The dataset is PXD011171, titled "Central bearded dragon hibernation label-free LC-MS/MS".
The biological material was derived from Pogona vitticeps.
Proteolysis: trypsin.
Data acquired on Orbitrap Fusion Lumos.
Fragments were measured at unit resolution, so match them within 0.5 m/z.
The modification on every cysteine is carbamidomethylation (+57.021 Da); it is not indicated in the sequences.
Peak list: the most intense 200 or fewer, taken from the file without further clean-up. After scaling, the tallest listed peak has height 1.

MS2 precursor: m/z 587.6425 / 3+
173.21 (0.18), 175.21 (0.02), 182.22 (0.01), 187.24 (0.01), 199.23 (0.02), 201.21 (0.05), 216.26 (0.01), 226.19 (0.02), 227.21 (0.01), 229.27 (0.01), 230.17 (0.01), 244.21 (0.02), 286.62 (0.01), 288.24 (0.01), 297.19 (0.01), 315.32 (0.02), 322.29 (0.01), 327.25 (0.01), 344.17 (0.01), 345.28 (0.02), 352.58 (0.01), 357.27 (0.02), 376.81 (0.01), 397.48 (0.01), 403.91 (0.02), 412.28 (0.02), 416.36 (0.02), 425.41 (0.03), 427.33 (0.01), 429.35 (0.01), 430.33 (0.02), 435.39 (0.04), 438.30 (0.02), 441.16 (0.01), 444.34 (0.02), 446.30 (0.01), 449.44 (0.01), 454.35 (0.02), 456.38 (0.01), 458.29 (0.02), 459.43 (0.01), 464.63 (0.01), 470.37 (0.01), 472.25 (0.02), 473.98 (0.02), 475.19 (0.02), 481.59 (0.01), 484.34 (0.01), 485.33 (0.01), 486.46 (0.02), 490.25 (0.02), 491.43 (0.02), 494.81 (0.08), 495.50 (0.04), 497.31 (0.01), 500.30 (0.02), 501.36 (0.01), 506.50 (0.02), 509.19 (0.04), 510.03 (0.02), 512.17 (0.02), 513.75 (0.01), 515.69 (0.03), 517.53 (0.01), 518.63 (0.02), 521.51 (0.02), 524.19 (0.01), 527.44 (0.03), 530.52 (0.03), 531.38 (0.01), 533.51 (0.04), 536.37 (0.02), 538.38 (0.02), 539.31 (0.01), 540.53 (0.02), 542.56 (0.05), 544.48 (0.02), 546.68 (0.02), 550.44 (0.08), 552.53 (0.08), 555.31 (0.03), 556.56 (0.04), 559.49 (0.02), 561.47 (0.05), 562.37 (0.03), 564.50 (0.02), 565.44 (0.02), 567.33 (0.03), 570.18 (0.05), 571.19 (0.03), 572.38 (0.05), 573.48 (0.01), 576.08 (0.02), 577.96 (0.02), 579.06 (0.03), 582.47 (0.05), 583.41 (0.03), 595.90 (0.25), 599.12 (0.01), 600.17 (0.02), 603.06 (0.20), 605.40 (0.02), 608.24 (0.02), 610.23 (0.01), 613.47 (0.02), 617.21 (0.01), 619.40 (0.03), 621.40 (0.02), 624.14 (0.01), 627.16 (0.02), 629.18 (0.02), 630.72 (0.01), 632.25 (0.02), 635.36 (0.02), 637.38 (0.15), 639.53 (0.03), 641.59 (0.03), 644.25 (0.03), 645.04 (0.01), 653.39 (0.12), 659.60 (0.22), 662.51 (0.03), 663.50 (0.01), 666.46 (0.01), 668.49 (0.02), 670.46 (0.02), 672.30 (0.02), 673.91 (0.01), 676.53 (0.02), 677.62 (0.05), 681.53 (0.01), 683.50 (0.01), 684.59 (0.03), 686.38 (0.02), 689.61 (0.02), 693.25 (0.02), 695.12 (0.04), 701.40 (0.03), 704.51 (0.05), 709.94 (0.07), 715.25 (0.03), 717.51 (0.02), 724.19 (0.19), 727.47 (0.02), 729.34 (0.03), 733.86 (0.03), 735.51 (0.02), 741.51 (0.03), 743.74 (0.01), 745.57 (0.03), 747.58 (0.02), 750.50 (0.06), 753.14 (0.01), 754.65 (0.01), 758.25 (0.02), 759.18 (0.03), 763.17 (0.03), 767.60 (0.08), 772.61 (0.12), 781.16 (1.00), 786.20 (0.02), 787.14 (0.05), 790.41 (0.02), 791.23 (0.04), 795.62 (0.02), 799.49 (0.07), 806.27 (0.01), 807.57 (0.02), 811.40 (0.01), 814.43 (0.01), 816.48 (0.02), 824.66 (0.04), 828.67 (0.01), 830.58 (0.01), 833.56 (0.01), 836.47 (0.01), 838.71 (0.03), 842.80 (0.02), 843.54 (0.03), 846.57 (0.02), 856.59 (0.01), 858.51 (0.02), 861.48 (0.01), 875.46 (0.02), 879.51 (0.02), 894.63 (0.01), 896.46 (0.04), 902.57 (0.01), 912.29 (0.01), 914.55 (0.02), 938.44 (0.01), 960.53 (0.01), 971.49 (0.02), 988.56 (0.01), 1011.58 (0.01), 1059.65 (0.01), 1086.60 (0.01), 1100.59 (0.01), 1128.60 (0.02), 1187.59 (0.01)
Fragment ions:
- 173.21: a2
- 201.21: b2
- 494.81: y8++
- 572.38: y4
- 573.48: y4 iso1
- 603.06: y10++
- 659.60: y11++
- 724.19: y12++
- 781.16: y13++
Top hit: SINELTDLSTDRQLR
How sure: 99%
Other possibilities: nothing close
Modified residues: none | Molecular formula: C72H125N23O28 | Calculated monoisotopic mass: 1759.9064 Da | Precursor mass error: -0.4 ppm | Explained intensity: 30% | Bond coverage: 6 of 14 | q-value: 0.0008 | Protein match: Cilia- and flagella-associated protein 418 (CFAP418, A0A6J0SXG2) | Position in protein: 193-207 | Protein's organism: Pogona vitticeps | Measured neutral mass: 1759.906 Da